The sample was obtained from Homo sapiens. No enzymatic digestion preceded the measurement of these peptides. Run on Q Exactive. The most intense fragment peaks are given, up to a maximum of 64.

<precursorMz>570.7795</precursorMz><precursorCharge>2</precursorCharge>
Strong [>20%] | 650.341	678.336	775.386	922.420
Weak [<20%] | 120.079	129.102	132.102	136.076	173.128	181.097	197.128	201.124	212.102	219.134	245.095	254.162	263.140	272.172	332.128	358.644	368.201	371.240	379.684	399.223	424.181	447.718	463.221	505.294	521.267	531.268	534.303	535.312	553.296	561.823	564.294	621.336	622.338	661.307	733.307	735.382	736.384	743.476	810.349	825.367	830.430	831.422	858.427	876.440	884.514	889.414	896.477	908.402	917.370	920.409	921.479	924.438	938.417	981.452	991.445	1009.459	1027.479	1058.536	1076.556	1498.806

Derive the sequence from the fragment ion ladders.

Precursor (2+) at m/z 570.7795: neutral mass 1139.544 Da.

y ions, from the C-terminus, starting at water plus a proton (19.018):
y1 132.102: +113.084 = L/I
y2 219.134: +87.032 = S
y4 463.221: +244.087 = a gap that could be D + E, or M(+15.99) + P
The gap from the last y ion to the whole peptide (MH+) is 677.33, which corresponds to a gap that this step does not resolve

b ladder (N-terminus first), start = proton (1.007):
b2 212.102: +211.095 = a gap that could be N + P
b3 368.201: +156.099 = R
b4 531.268: +163.067 = Y
b5 678.336: +147.068 = F
b6 775.386: +97.050 = P
b7 922.420: +147.034 = M(+15.99)
b8 1009.459: +87.039 = S
The whole peptide (MH+ - H2O) lies 113.08 above the last b ion, matching L/I

So far the sequence reads [211.095]RYFPM[+15.9949]SL, with masses in place of the unread parts. L is written for L/I.

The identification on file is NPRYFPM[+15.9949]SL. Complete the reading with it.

NP accounts for the 211.095 gap (calc. 211.096).
The peptide's calculated mass is 1139.543 Da.

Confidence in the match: 99%
Fragment annotation:
  132.10 y1
  219.13 y2
  463.22 y4
  212.10 b2
  368.20 b3
  531.27 b4
  678.34 b5
  775.39 b6
  922.42 b7
  1009.46 b8
  201.12 y2-H2O
  399.22 y4-CH4SO
  661.31 b5-NH3
  379.68 b6-NH3^2+
  858.43 b7-CH4SO
  991.45 b8-H2O
  650.34 a5
  245.10 int. PM[+15.9949]
  254.16 int. PR
  332.13 int. PM[+15.9949]S
  564.29 int. PRYF
  120.08 imm(F)
  136.08 imm(Y)